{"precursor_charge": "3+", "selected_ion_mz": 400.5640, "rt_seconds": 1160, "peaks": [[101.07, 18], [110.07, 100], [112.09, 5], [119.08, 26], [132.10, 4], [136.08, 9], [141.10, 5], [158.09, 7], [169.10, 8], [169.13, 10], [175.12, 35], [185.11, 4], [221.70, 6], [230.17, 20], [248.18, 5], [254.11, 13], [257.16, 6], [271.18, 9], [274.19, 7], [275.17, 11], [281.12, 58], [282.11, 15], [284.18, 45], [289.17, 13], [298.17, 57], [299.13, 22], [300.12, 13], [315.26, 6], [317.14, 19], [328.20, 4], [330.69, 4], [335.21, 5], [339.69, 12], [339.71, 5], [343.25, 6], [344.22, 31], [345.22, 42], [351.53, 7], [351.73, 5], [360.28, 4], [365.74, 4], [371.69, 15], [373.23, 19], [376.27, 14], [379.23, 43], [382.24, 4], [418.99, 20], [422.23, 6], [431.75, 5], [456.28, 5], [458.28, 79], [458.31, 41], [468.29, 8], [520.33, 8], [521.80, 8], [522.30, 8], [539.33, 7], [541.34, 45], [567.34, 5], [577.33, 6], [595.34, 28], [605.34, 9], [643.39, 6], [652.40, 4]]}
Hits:
#1 [+229.1629]-IDHM[+15.9949]LAVR (99%)
Modified residues: a TMT 6/10/11-plex tag on the N-terminus and oxidation on M4
Monoisotopic mass: 1198.6695 Da
Precursor mass error: +0.5 ppm
Matched intensity: 54%
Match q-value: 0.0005
Protein match: Cyclic dehypoxanthine futalosine synthase (mqnC, A0ABX6NMS6)
Position in protein: 240-247
Protein's organism: Oceanidesulfovibrio marinus
Explained peaks: 175.12 -> y1 +R, 274.19 -> y2 +V, 345.22 -> y3 +A, 458.31 -> y4 +L, 605.34 -> y5 +M[+15.9949], 343.25 -> b1 +[+229.1629]-I, 458.28 -> b2 +D, 595.34 -> b3 +H, 298.17 -> b3(2+), 371.69 -> b4(2+) +M[+15.9949], 158.09 -> y1-NH3, 257.16 -> y2-NH3, 328.20 -> y3-NH3, 541.34 -> y5-CH4SO, 577.33 -> b3-H2O, 289.17 -> b3-H2O(2+), 315.26 -> a1, 567.34 -> a3, 379.23 -> p-CH4SO(3+), 110.07 -> Imm-H, 112.09 -> Imm-R-NH3, 230.17 -> tag ion

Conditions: The origin of the sample is Oceanidesulfovibrio marinus. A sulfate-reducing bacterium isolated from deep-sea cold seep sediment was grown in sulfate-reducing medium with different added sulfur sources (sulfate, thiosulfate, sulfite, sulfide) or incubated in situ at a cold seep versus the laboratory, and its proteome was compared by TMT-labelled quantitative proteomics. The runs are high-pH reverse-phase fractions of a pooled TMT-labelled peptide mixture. Sample details: run type: fraction series; strain: CS1; material: cells. Protease used: trypsin. MS instrument: Q Exactive Plus | fragmentation: HCD.